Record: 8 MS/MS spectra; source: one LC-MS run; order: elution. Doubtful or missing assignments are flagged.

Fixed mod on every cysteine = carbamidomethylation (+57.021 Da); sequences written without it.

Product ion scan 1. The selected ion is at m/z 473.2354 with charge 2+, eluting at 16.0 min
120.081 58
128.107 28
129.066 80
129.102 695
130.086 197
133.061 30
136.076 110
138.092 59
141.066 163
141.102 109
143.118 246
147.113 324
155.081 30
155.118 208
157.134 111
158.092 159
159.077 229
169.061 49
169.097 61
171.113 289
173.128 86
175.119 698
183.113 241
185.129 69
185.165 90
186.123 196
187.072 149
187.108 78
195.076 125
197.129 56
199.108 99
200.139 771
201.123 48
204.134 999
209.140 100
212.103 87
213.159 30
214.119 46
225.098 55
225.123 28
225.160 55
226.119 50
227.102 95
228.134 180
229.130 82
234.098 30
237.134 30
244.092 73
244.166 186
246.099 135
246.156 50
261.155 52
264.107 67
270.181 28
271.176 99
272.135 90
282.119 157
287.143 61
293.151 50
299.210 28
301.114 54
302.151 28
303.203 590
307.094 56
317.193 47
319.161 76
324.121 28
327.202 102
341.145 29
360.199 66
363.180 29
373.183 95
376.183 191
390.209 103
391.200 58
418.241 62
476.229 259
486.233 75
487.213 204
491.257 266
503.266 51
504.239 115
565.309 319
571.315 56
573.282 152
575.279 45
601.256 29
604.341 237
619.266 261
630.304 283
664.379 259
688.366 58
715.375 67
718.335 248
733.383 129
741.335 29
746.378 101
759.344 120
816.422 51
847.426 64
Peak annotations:
mz,ion
204.134,y2+
200.139,a2+
129.102,y1-H2O+
147.113,y1+
619.266,y6+
718.335,y7+
487.213,y5-NH3+
130.086,y1-NH3+
186.123,y2-H2O+
376.183,y4+
228.134,b2+
504.239,y5+
327.202,b3+
187.108,y2-NH3+
319.161,y3+
301.114,internal-DQG
601.256,y6-H2O+
299.210,a3+
Peptide candidates:
1) NLVDQGN(deam)GK (very high, 99%)
Precursor mass error: -0.1 ppm
Protein: Cysteine dioxygenase type 1 (Cdo1, P60334)
Protein positions: 61-69
Species: Mus musculus
Measured neutral mass: 944.456 Da
Stretches of unproven order: N1-L2

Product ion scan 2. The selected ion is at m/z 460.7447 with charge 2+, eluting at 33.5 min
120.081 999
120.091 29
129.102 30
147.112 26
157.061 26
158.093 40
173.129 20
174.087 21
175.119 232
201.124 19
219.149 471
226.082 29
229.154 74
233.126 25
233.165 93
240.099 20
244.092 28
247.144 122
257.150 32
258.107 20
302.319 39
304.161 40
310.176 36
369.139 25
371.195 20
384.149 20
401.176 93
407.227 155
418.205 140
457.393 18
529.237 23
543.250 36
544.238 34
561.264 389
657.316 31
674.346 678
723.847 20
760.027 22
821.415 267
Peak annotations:
mz,ion
120.081,imm(F)
674.346,y5+
219.149,a2+
561.264,y4+
821.415,y6+
175.119,y1+
418.205,y3+
247.144,b2+
401.176,y3-NH3+
229.154,internal-IE(me)-CO
304.161,y2+
158.093,y1-NH3+
543.250,y4-H2O+
544.238,y4-NH3+
257.150,internal-IE(me)
657.316,y5-NH3+
226.082,internal-NE-H2O
244.092,internal-NE
371.195,internal-IE(me)N
240.099,internal-E(me)N-H2O
258.107,internal-E(me)N
Peptide candidates:
1) VFIE(me)NER (high, 90%)
Precursor mass error: -1.6 ppm
Protein: Mucin-2 (Fcgbpl1, E9PVG8)
Protein positions: 489-495
Species: Mus musculus
Measured neutral mass: 919.475 Da
Stretches of unproven order: none

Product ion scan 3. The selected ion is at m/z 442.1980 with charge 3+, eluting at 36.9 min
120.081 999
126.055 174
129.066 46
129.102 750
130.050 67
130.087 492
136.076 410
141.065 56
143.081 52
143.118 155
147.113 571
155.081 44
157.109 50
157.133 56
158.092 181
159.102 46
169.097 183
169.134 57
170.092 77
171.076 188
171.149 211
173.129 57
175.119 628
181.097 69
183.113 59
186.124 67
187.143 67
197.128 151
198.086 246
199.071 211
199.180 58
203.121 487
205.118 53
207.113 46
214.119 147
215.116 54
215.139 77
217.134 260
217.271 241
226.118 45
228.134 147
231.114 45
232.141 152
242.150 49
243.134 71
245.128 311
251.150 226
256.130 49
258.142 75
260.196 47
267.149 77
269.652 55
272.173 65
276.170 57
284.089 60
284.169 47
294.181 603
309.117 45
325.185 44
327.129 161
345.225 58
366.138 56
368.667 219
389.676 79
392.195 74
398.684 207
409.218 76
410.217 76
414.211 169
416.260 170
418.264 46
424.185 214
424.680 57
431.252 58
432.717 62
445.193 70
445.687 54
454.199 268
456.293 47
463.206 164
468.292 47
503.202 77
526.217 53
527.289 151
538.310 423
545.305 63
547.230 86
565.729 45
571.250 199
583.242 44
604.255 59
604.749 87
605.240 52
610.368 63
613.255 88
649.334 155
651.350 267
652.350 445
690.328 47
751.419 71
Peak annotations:
mz,ion
175.119,y1+
454.199,y9-H2O++
398.684,y8++
158.092,y1-NH3+
416.260,y4+
463.206,y9++
232.141,y2+
214.119,b2+
613.255,y12++
604.749,y12-NH3++
547.230,y11-H2O++
389.676,y8-H2O++
267.149,b3-H2O+
186.124,a2+
604.255,y12-H2O++
345.225,y3+
215.116,y2-NH3+
157.109,y1-H2O+
Peptide candidates:
1) VNADEVGGEALGR and a calcium ion in place of two protons (+37.947 Da), position not fixed by the fragments (high, 90%)
Measured neutral mass: 1323.572 Da

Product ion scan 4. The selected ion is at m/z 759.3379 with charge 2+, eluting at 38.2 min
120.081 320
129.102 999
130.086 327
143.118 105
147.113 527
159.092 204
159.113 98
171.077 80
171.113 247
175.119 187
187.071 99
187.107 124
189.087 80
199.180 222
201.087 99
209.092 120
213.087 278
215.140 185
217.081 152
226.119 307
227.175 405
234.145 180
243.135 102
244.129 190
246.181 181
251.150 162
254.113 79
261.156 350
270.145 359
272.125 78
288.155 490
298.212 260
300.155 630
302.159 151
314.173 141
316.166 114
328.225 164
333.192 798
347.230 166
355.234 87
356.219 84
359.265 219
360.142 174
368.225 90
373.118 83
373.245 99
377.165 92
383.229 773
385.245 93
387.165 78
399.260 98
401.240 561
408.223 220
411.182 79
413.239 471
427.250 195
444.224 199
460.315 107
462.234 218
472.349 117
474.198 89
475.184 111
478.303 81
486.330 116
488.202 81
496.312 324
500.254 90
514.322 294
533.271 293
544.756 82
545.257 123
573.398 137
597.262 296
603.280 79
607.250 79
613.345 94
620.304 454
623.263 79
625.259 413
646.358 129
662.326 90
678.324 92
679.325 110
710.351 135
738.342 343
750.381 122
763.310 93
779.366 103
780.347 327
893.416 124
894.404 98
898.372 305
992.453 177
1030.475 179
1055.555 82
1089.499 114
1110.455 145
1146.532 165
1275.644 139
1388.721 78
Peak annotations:
mz,ion
129.102,y1-H2O+
147.113,y1+
620.304,y5+
625.259,b5+
261.156,y2+
738.342,b6+
130.086,y1-NH3+
780.347,y6+
120.081,imm(F)
898.372,b7+
597.262,a5+
408.223,y3+
244.129,y2-NH3+
1030.475,y8+
360.142,b3+
217.081,b2+
1110.455,b9+
710.351,a6+
893.416,y7+
763.310,y6-NH3+
474.198,internal-PDFN
373.118,internal-CPD
488.202,b4+
189.087,a2+
411.182,internal-HLC
607.250,b5-H2O+
603.280,y5-NH3+
Peptide candidates:
1) TDE(me)QHLCPDFNK (moderate, 80%)
2) TD(me)EQHLCPDFNK (very low, 10%)
The fragments leave the site open.
Protein: Mucin-2 (Fcgbpl1, E9PVG8)
Protein positions: 626-637
Species: Mus musculus
Measured neutral mass: 1516.661 Da

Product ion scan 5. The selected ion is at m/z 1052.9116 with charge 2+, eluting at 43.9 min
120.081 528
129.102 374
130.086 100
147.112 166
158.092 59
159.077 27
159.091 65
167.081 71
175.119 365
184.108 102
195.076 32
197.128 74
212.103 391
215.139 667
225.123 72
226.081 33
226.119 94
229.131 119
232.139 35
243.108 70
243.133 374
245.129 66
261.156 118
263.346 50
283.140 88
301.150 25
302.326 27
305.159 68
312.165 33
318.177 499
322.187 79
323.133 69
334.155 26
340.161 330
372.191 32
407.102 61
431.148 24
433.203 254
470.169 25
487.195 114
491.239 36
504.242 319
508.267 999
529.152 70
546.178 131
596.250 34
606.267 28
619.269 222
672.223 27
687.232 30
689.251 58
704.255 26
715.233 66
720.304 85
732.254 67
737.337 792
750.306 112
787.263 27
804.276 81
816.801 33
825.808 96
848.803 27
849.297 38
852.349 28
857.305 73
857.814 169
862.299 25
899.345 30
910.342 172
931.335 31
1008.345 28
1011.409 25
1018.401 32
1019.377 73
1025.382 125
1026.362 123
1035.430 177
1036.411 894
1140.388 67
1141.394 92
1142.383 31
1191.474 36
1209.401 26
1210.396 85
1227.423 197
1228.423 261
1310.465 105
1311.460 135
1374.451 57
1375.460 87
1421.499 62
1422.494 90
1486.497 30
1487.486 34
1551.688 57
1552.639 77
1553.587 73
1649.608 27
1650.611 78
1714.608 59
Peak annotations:
mz,ion
215.139,a2+
120.081,imm(F)
318.177,y3+
129.102,y1-H2O+
243.133,b2+
504.242,y5+
1228.423,y11+ isotope
433.203,y4+
619.269,y6+
1227.423,y11+
910.342,y8+
857.814,y15++
147.112,y1+
1311.460,y12-CH4SO+ isotope
1025.382,y9+
261.156,y2+
750.306,y7+
1310.465,y12-CH4SO+
130.086,y1-NH3+
825.808,y15-CH4SO++
1141.394,y10+ isotope
1375.460,y12+ isotope
1210.396,y11-NH3+
225.123,b2-H2O+
1140.388,y10+
407.102,internal-DCM
1714.608,y15+
1374.451,y12+
849.297,y15-NH3++
372.191,b3-H2O+
931.335,y16++
1008.345,y9-NH3+
848.803,y15-H2O++
1209.401,y11-H2O+
301.150,y3-NH3+
Peptide candidates:
1) EIFPN(deam)QM(ox)SDDCMDADGNK isolated at M+1 (moderate, 80%)
2) EIFPNQM(ox)SDDCMDADGNK isolated at M+2 (very low, 5%)
The 1 Da shift has two readings: isotope or deamidation.
Protein: Beta-microseminoprotein (Msmb, O08540)
Protein positions: 28-45
Species: Mus musculus
Measured neutral mass: 2103.809 Da (M+1 peak)

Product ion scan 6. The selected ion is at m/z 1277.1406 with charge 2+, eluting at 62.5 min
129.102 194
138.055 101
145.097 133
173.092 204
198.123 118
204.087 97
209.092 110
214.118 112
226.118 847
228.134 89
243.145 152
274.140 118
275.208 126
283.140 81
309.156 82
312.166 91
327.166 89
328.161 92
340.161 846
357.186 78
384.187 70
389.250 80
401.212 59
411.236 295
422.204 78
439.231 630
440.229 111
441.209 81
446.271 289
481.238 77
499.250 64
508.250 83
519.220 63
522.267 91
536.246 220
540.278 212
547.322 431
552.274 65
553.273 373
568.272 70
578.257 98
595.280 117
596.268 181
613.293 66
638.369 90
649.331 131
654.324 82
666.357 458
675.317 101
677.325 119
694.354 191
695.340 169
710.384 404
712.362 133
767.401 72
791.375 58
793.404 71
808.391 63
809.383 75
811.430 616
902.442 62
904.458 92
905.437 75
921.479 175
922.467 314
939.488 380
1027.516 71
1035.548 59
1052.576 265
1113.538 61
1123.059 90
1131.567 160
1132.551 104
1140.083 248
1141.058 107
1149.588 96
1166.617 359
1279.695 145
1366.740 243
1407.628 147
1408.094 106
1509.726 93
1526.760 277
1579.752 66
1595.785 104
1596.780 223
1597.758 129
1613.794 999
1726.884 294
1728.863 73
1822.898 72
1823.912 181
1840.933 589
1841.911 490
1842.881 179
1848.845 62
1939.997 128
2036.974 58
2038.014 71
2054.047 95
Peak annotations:
mz,ion
1613.794,b15+
226.118,internal-PQ
340.161,internal-PQN
439.231,internal-PQNV
811.430,y7+
1840.933,y16+
666.357,internal-PQNVNI
547.322,y5+
710.384,y6+
939.488,b9+
553.273,internal-PQNVN
1166.617,y10+
922.467,b9-NH3+
1726.884,y15+
446.271,y4+
1526.760,y13+
1052.576,y9+
1140.083,y20++
1366.740,y12+
1596.780,b15-NH3+
173.092,b2+
129.102,y1-H2O+
694.354,b7-H2O+
1823.912,y16-NH3+
596.268,b6-NH3+
1842.881,b17+
921.479,b9-H2O+
695.340,b7-NH3+
1131.567,y20-NH3++
243.145,internal-NK
1279.695,y11+
145.097,a2+
712.362,b7+
1939.997,y17+
275.208,y2+
198.123,internal-PQ-CO
274.140,b3+
595.280,b6-H2O+
214.118,internal-NV
1595.785,b15-H2O+
1149.588,y10-NH3+
2054.047,y18+
1509.726,y13-NH3+
328.161,internal-NVN
228.134,internal-NI
327.166,internal-TPQ
309.156,internal-TPQ-H2O
441.209,internal-TPQN
389.250,y3+
481.238,b5-H2O+
809.383,b8-NH3+
1822.898,y16-H2O+
1027.516,y18++
613.293,b6+
499.250,b5+
808.391,b8-H2O+
1035.548,y9-NH3+
401.212,internal-TGNK
Peptide candidates:
1) TATPQNVNISCSLNLQTYTGNKK isolated at M+1 (very high, 99%)
Protein: Protein-glutamine gamma-glutamyltransferase 4 (Tgm4, Q8BZH1)
Protein positions: 484-506
Species: Mus musculus
Measured neutral mass: 2552.267 Da (M+1 peak)
Stretches of unproven order: T1-A2, P4-Q5

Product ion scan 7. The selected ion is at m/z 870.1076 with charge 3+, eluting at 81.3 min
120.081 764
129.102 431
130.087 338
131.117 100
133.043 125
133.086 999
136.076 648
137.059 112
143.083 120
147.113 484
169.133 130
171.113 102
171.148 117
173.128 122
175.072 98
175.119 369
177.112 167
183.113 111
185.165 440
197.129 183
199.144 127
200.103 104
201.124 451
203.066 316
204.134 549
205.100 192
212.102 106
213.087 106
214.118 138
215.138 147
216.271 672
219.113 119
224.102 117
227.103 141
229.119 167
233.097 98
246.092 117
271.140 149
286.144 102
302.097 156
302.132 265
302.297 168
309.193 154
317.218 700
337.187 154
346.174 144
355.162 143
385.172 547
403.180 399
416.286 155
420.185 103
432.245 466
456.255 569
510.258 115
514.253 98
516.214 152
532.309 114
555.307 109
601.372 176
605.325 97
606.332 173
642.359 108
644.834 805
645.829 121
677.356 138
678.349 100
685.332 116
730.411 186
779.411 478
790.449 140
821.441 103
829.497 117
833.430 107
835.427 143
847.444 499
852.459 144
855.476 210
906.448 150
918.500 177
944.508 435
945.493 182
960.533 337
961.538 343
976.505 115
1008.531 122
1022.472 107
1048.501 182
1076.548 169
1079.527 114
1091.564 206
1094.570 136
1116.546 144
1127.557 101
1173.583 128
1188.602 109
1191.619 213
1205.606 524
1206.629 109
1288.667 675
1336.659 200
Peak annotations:
mz,ion
644.834,y12++
120.081,imm(F)
1288.667,y12+
136.076,imm(Y)
456.255,y4+
779.411,y7+
175.119,y1+
1191.619,y11+
197.129,b2+
1076.548,b9+
346.174,internal-PFT
1094.570,y10+
169.133,a2+
1173.583,b22++
510.258,internal-PPSLD
642.359,y6+
Peptide candidates:
1) VPEPFTLYEAATPPSLDHSVPPSR isolated at M+1 (high, 90%)
Protein: Protein phosphatase 1 regulatory subunit 12C (Ppp1r12c, Q3UMT1)
Protein positions: 481-504
Species: Mus musculus
Measured neutral mass: 2607.301 Da (M+1 peak)
Stretches of unproven order: V1-P2, E3-E9, A10-T12, S15-D17, S19-V20

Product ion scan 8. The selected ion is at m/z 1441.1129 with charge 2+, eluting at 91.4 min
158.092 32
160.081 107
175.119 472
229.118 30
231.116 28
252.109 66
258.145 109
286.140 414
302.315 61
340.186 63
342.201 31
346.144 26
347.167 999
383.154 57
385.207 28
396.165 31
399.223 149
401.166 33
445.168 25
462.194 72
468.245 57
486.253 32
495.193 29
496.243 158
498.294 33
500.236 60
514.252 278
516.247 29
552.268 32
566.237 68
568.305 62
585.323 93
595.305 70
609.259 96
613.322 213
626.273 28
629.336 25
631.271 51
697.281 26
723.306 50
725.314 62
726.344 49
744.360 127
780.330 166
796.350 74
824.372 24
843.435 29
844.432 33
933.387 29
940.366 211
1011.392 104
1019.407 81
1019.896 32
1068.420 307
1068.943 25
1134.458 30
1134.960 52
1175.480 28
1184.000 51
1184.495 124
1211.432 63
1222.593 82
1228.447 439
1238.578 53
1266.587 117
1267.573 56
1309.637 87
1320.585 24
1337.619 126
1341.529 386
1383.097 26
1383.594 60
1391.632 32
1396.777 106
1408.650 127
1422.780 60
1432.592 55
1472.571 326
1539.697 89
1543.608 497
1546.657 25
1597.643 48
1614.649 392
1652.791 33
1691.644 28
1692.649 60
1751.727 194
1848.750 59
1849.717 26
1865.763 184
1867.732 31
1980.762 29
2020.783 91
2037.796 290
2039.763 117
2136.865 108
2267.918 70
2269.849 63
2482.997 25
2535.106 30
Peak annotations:
mz,ion
347.167,y3+
1543.608,y14+
175.119,y1+
1228.447,y11+
286.140,b3+
1614.649,y15+
1341.529,y12+
1472.571,y13+
1068.420,y10+
2037.796,y19+
514.252,b5+
613.322,b6+
940.366,y8+
1751.727,y16+
1865.763,y17+
780.330,y7+
496.243,b5-H2O+
399.223,b4+
744.360,b7+
1408.650,b14+
1337.619,b13+
1184.495,y22++ isotope
1266.587,b12+
258.145,a3+
2136.865,y20+
1011.392,y9+
609.259,y5+
585.323,a6+
2020.783,y19-NH3+
1539.697,b15+
1019.407,y19++
462.194,y4+
2267.918,y21+
595.305,b6-H2O+
252.109,internal-NH
1211.432,y11-NH3+
1383.594,y26++ isotope
1848.750,y17-NH3+
1238.578,a12+
1134.960,y21++ isotope
1184.000,y22++
723.306,y6+
726.344,b7-H2O+
1597.643,y15-NH3+
1652.791,b16+
844.432,b8+ isotope
1391.632,b14-NH3+
158.092,y1-NH3+
486.253,a5+
342.201,internal-LLD
229.118,internal-LD
1134.458,y21++
933.387,y17++
1980.762,y18+
843.435,b8+
231.116,internal-VM
1175.480,y22-NH3++
1383.097,y26++
346.144,internal-DVM
1068.943,y20++
445.168,y4-NH3+
1320.585,b13-NH3+
Peptide candidates:
1) DGLLDVMVGDNHAAMLCGACGNFDGDR isolated at M+1 (very high, 99%)
Protein: Mucin-2 (Fcgbpl1, E9PVG8)
Protein positions: 2529-2555
Species: Mus musculus
Measured neutral mass: 2880.211 Da (M+1 peak)
Stretches of unproven order: G2-L3, G25-D26

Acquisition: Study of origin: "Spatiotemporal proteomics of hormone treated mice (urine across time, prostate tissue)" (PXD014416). The sample originates from Mus musculus. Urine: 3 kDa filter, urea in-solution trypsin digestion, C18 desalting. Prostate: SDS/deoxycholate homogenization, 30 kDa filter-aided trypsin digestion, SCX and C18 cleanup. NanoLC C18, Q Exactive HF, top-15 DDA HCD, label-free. Sample conditions: material: prostate; treatment: untreated; time: 8 weeks. Cleavage enzyme: trypsin. Peptide fragmentation: HCD.